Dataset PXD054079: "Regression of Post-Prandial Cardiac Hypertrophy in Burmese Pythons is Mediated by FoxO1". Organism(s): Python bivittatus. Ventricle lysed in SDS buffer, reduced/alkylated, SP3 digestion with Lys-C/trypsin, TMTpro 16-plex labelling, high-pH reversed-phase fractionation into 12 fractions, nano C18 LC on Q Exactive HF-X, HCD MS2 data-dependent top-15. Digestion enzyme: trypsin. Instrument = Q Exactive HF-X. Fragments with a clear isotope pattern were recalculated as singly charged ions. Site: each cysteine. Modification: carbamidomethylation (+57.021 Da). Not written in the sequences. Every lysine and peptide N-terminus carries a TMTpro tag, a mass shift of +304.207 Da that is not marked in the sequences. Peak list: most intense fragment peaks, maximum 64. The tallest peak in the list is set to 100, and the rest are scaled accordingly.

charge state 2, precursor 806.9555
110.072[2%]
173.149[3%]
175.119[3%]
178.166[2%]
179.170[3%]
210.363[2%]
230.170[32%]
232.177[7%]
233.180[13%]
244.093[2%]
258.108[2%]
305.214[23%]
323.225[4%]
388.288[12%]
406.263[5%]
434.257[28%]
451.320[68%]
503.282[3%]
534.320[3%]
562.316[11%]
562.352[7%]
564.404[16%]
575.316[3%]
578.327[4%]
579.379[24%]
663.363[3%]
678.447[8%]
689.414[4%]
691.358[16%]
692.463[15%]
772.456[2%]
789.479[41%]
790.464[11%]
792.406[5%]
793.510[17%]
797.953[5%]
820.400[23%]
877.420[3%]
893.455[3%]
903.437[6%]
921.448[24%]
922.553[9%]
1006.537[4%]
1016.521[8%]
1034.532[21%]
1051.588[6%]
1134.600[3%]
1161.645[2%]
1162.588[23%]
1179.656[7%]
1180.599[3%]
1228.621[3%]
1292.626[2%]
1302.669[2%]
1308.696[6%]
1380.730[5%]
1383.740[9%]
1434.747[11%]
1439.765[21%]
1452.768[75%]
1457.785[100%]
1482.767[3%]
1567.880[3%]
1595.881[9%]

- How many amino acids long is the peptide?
  The peptide has 8 residues.

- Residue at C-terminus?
  K = lysine.

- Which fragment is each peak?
  y(1) +K 451.320, y(2) +Q 579.379, y(3) +L 692.463, y(4) +T 793.510, y(5) +E 922.553, y(6) +E 1051.588, y(7) +Q 1179.656, b(1) +E 434.257, b(2) +Q 562.316, b(3) +E 691.358, b(4) +E 820.400, b(5) +T 921.448, b(6) +L 1034.532, b(7) +Q 1162.588, y(2)-NH3 562.352, y(7)-H2O 1161.645, b(5)-H2O 903.437, b(6)-H2O 1016.521, a(1) 406.263, a(2) 534.320, a(3) 663.363, a(4) 792.406, a(5) 893.455, a(6) 1006.537, a(7) 1134.600, prec-H2O 2+ 797.953, internal QE 258.108, tag ion 305.214

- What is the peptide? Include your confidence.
  EQEETLQK
Confidence: 0.99
Next best: none found